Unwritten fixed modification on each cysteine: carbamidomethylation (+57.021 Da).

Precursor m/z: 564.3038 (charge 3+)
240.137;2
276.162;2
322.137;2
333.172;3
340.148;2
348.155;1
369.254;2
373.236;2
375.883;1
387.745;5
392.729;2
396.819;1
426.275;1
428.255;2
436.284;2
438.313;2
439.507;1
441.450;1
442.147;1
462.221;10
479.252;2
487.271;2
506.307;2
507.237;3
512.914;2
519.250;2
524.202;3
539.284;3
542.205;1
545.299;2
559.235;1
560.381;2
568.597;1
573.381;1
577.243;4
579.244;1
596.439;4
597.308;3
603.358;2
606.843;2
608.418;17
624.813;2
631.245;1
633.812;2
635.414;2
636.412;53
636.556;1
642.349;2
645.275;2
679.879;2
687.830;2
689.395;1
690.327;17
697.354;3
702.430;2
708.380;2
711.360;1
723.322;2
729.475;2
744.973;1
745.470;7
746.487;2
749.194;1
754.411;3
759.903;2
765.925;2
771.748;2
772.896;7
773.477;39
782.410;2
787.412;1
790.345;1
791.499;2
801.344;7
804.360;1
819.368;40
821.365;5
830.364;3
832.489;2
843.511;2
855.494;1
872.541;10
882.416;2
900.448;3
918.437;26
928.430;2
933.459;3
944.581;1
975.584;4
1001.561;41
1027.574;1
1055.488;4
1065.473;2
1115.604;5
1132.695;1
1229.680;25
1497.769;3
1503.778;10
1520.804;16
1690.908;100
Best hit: GIVRPIHVELDEGEK
Certainty: confident
Mods: none
Theoretical neutral mass: 1689.9050 Da
Mass error: -9.1 ppm
Cleavages seen: 13 of 14
Protein: L-lactate dehydrogenase (PDIGIT_LOCUS15176, A0A9W4XV83)
Residues: 283-297
Precursor neutral mass: 1689.890 Da
Annotated peaks:
m/z 1690.91: parent
m/z 636.41: b6
m/z 819.37: y7
m/z 773.48: b7
m/z 918.44: y8
m/z 1229.68: b11
m/z 608.42: a6
m/z 690.33: y6
m/z 1520.80: y13
m/z 462.22: y4
m/z 1503.78: y13-NH3
m/z 872.54: b8
m/z 801.34: y7-H2O
m/z 772.90: b14²⁺
m/z 1055.49: y9
m/z 577.24: y5
m/z 900.45: y8-H2O
m/z 333.17: y3
m/z 428.26: b8-NH3²⁺
m/z 545.30: y14³⁺
m/z 519.25: y9-H2O²⁺
m/z 679.88: b12²⁺
m/z 624.81: y11-NH3²⁺
m/z 606.84: b11-NH3²⁺
m/z 708.38: b13²⁺
m/z 506.31: b5-NH3
m/z 689.40: PIHVEL internal
m/z 711.36: y12²⁺
m/z 426.28: b4
m/z 559.24: y5-H2O

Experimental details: organism=Periconia digitata. Conditions of this sample: strain: Y3 (CNCM I-4278); material: mycelium. Digested with trypsin. Mass spectrometer used: timsTOF Pro.